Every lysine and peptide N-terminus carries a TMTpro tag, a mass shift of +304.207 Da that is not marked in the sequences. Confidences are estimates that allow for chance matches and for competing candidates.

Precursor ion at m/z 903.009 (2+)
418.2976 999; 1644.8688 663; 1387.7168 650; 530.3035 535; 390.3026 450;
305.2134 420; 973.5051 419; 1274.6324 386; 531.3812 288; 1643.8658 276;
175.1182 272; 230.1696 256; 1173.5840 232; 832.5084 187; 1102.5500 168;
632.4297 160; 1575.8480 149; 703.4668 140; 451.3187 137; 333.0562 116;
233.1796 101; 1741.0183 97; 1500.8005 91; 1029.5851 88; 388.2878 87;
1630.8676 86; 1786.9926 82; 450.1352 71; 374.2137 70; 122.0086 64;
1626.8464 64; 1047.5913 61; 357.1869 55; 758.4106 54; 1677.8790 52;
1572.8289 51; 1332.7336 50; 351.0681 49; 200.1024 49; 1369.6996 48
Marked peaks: y1+ +R = 175.1182; y3+ +AQ = 374.2137; y5+ +GV = 530.3035; y7+ +VE = 758.4106; y10+ +AGS = 973.5051; y11+ +E = 1102.5500; y12+ +A = 1173.5840; y13+ +T = 1274.6324; y14+ +L = 1387.7168; b1+ +I = 418.2976; b2+ +L = 531.3812; b3+ +T = 632.4297; b4+ +A = 703.4668; b5+ +E = 832.5084; b8+ +AGS = 1047.5913; b11+ +VEG = 1332.7336; y3-NH3+ = 357.1869; y14-H2O+ = 1369.6996; b8-H2O+ = 1029.5851; a1+ = 390.3026; AQ internal = 200.1024; cleaved tag = 305.2134
Best hit: ILTAEAGSVEGVAQR
Conf.: very strong, 99%
Also possible: none found
Modifications: only the fixed ones
Molecular formula: C71[13C]7H134N20[15N]2O26
Calculated monoisotopic mass: 1804.0015 Da
Explained intensity: 70%
From protein: Tectonic-2 (Tctn2, Q2MV57)
Precursor neutral mass: 1804.003 Da
Order taken from the database: A6-S8, V9-E10, A13-Q14

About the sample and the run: Species of origin: Mus musculus. Recorded for this sample: strain: C57BL/6J; genotype: wild type; mixed in run: ages 6, 15, 24 and 30 months. For digestion, trypsin was used. The experiment used Orbitrap Fusion Lumos as its mass spectrometer.